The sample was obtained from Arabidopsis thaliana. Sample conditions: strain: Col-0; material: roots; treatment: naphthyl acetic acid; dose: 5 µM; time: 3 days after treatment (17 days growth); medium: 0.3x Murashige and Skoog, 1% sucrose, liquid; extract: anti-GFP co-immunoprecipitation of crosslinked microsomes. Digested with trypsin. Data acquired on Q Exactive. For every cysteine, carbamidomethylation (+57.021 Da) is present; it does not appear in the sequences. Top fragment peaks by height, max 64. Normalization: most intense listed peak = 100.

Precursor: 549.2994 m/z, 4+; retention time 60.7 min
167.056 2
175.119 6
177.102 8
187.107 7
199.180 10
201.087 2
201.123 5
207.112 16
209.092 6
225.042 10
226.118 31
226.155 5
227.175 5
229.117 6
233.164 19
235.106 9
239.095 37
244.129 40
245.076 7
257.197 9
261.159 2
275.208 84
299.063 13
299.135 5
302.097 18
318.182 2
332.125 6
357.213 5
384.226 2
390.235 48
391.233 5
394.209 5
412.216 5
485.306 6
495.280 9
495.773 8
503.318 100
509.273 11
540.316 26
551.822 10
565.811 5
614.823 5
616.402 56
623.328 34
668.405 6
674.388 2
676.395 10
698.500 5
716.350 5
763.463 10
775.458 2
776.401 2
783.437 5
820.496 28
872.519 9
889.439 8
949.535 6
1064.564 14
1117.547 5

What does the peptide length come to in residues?
It contains 20 residues.

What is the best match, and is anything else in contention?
{"KPGGSLKDSFLDEGFILDKK": "very high"}

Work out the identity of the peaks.
y2 275.208 | y3 390.235 | y4 503.318 | y5 616.402 | y6 763.463 | y7 820.496 | y8 949.535 | y9 1064.564 | b2 226.155 | b6 540.316 | b7 668.405 | b8 783.437 | b10 2+ 509.273 | b11 2+ 565.811 | b12 2+ 623.328 | y2-H2O 257.197 | y3-NH3 2+ 187.107 | y4-H2O 485.306 | internal IL-CO 199.180 | internal SL 201.123 | internal SF-CO 207.112 | internal IL 227.175 | internal LD 229.117 | internal FL-CO 233.164 | internal SF 235.106 | internal KD 244.129 | internal DE 245.076 | internal FL 261.159 | internal PGGS 299.135 | internal DEG 302.097 | internal GFI 318.182 | internal LKD 357.213 | internal PGGSL 412.216

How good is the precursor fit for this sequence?
theoretical_mz=549.2993; error=+0.2 ppm.